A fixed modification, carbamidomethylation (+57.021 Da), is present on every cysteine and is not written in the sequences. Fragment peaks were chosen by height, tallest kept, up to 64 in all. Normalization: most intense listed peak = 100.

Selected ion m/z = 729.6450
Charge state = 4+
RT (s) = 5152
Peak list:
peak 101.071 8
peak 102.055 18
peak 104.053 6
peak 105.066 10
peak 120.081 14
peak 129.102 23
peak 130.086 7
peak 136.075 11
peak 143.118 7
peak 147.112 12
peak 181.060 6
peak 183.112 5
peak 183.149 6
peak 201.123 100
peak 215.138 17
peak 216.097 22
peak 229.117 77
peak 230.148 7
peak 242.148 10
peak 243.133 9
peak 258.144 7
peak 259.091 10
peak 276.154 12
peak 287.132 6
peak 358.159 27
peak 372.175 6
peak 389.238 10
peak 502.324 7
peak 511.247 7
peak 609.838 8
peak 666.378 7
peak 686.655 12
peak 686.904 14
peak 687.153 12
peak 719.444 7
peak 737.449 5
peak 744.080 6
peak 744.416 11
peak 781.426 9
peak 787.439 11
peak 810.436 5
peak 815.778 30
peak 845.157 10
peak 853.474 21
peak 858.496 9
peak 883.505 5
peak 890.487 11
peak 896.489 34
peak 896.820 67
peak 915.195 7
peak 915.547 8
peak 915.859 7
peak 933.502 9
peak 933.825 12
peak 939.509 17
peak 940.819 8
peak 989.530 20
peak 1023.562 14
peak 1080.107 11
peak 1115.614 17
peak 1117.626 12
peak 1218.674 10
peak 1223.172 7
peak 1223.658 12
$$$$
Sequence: VEELSQALSQKELEITKMDQLLLEK
Match confidence: 99%
Formula: C127H219N31O44S | Calculated monoisotopic mass: 2914.5573 Da | Precursor mass error: -2.2 ppm | Matched intensity: 77% | Bonds covered: 17 of 24 | Protein: Golgin subfamily B member 1 (GOLGB1, Q14789) | Organism: Homo sapiens | Order not shown by the fragments: S5-Q6, S9-E12, L13-E14, D19-L21
Ion assignments:
147.11: y1+
276.15: y2+
389.24: y3+
502.32: y4+
858.50: y7+
989.53: y8+
1117.63: y9+
1218.67: y10+
609.84: y10++
666.38: y11++
787.44: y13++
1023.56: y17++
1080.11: y18++
1115.61: y19++
744.08: y19+++
1223.17: y21++
815.78: y21+++
853.47: y22+++
896.49: y23+++
939.51: y24+++
229.12: b2+
358.16: b3+
129.10: y1-H2O+
130.09: y1-NH3+
258.14: y2-H2O+
201.12: a2+
215.14: int IT
216.10: int SQ
230.15: int TK
242.15: int QL
243.13: int EL
259.09: int EE
287.13: int SQA
372.18: int EEL
101.07: immonium Q
102.06: immonium E
104.05: immonium M
744.42: y19+++ 13C
896.82: y23+++ 13C

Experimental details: The sample material stems from Homo sapiens. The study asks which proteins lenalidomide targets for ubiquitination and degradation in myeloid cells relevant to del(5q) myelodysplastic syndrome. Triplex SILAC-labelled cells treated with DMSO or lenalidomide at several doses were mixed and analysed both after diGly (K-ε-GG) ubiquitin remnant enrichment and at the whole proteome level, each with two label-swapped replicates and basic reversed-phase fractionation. Sample conditions: extract: whole proteome; method: triplex SILAC (light/medium/heavy), basic reversed-phase fractionation, Q Exactive; silac mix: light lenalidomide 1 uM, medium lenalidomide 10 uM, heavy DMSO; fraction: 13. The peptides result from digestion with trypsin. Fragmentation was carried out by HCD.